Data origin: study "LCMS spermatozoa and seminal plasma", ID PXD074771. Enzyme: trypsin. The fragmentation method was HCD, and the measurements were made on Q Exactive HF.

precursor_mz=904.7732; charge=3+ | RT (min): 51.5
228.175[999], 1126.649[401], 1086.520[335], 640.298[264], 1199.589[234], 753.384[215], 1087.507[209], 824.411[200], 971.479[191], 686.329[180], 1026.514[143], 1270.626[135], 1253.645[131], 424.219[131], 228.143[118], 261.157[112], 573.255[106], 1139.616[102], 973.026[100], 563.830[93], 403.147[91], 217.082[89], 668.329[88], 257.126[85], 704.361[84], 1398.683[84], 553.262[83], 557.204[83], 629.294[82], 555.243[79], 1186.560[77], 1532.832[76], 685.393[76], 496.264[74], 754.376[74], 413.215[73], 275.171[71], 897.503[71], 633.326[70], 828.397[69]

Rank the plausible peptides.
{"GISEADISEQGVQQALDFALSEYNK": "near certain"}

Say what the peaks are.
[(261.157, "y2"), (424.219, "y3"), (553.262, "y4"), (640.298, "y5"), (753.384, "y6"), (824.411, "y7"), (971.479, "y8"), (1086.520, "y9"), (1199.589, "y10"), (1270.626, "y11"), (1398.683, "y12"), (573.255, "b6"), (686.329, "b7"), (1087.507, "b11"), (1186.560, "b12"), (555.243, "b6-H2O"), (668.329, "b7-H2O"), (217.082, "internal SE"), (257.126, "internal QQ"), (403.147, "internal SEAD"), (413.215, "internal QGVQ")]